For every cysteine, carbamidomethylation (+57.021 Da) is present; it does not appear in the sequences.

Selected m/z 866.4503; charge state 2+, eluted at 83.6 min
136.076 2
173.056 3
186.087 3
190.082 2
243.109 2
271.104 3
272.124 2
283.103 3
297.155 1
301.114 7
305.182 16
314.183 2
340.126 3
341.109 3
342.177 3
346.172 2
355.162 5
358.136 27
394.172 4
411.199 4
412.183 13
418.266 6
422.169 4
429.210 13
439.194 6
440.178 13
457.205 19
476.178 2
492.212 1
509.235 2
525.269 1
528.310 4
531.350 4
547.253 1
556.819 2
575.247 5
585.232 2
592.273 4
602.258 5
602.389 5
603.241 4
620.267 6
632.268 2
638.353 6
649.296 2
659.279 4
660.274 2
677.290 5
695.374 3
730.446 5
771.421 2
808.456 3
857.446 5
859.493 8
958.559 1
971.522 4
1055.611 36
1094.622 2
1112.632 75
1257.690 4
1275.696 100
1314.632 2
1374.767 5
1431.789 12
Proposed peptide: DGQGVYGPVEQALIGTK
Certainty: 99%
Runners-up: -
Molecular formula: C76H122N20O26; Monoisotopic mass: 1730.8839 Da; Explained intensity: 86%; Bond coverage: 13 of 16
Interpreted peaks:
136.076 imm Y
173.056 b2
186.087 int GQ
243.109 int GQG
283.103 b3-H2O
301.114 b3
305.182 y3
340.126 b4-H2O
341.109 b4-NH3
342.177 int GQGV
358.136 b4
418.266 y4
429.210 a5
439.194 b5-H2O
440.178 b5-NH3
457.205 b5
525.269 int PVEQA
528.310 y10 2+
531.350 y5
556.819 y11 2+
592.273 a6
602.258 b6-H2O
602.389 y6
603.241 b6-NH3
620.267 b6
638.353 y12 2+
649.296 a7
659.279 b7-H2O
677.290 b7
730.446 y7
771.421 y15-H2O 2+
857.446 p-H2O 2+
859.493 y8
958.559 y9
1055.611 y10
1094.622 y11-H2O
1112.632 y11
1257.690 y12-H2O
1275.696 y12
1314.632 b13
1374.767 y13
1431.789 y14

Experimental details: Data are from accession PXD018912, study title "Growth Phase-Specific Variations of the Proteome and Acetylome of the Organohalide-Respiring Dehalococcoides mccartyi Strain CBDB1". The sample comes from Dehalococcoides mccartyi CBDB1. The sample: strain: CBDB1; material: cells; medium: carbonate-buffered synthetic medium with acetate, hydrogen and 1,2,3-trichlorobenzene. Proteins were cut into peptides with trypsin.